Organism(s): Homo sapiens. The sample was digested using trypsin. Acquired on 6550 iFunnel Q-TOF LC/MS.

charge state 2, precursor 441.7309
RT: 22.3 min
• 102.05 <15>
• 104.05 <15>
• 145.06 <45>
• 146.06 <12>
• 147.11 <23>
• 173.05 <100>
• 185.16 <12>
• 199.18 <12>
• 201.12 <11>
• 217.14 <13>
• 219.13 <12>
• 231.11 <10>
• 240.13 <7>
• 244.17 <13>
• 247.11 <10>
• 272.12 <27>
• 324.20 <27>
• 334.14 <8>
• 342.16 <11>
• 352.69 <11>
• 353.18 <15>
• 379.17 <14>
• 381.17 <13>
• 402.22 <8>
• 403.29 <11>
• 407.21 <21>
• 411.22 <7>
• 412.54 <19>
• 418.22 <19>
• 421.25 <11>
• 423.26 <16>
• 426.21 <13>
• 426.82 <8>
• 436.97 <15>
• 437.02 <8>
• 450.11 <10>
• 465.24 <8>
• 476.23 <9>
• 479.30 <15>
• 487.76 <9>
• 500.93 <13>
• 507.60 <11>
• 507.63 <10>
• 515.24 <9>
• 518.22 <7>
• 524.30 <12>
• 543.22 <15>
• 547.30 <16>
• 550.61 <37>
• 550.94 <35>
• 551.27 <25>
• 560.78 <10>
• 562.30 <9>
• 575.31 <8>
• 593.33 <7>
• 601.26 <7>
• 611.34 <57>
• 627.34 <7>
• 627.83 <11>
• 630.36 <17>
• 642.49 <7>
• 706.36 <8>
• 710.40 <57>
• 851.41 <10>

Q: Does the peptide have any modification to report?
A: Affirmative: carbamylation on the N-terminus.

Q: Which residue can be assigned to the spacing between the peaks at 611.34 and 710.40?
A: A gap of 99.06 fits valine (V), residue mass 99.07.

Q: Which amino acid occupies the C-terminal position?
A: Lysine, i.e. K.

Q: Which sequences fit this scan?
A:
  (carb)-EVSTYIK - 90%

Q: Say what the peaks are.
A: 102.05: immonium E | 145.06: a1 | 147.11: y1 | 173.05: b1 | 272.12: b2 | 423.26: y3 | 524.30: y4 | 593.33: y5-H2O | 611.34: y5 | 710.40: y6

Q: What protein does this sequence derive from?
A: Elongation factor 1-alpha 1 (EEF1A1, P68104), residues 173 to 179; the same sequence is also encoded elsewhere (other genes: 1).